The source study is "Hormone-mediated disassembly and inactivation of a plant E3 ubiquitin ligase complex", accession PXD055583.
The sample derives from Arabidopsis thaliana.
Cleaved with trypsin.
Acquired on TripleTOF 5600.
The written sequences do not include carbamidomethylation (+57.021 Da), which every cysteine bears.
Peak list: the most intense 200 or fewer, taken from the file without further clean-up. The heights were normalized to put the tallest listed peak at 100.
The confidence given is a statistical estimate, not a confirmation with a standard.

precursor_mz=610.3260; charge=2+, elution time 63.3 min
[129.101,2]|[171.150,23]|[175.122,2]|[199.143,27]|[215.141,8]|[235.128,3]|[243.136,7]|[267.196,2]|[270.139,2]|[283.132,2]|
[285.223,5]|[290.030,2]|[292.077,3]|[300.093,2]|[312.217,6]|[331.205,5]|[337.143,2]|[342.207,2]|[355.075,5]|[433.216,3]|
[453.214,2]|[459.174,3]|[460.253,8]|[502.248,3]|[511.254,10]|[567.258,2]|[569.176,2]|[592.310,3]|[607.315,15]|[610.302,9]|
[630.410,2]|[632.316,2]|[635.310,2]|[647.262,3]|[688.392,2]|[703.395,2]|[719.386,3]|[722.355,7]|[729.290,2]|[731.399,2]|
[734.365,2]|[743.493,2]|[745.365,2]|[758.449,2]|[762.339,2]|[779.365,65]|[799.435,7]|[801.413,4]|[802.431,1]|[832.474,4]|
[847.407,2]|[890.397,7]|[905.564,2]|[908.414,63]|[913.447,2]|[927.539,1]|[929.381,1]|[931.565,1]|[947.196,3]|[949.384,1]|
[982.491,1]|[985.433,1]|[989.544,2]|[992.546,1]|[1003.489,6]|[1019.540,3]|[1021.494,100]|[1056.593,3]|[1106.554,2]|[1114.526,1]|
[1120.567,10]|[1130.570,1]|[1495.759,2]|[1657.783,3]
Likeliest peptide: VVLEGDFEGVR
How sure: 99%
Modifications: none | Chemical formula: C54H86N14O18 | Monoisotopic mass: 1218.6245 Da | Error: +10.6 ppm | Matched intensity: 72% | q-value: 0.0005
Peak assignments:
ion	m/z
y(1) +R	175.122
y(3) +GV	331.205
y(4) +E	460.253
y(5) +F	607.315
y(6) +D	722.355
y(7) +G	779.365
y(8) +E	908.414
y(9) +L	1021.494
y(9) 2+	511.254
y(10) +V	1120.567
b(2) +VV	199.143
y(7)-NH3	762.339
y(8)-H2O	890.397
y(9)-H2O	1003.489
y(9)-H2O 2+	502.248
a(2)	171.150
internal-LE-CO	215.141
internal-LE	243.136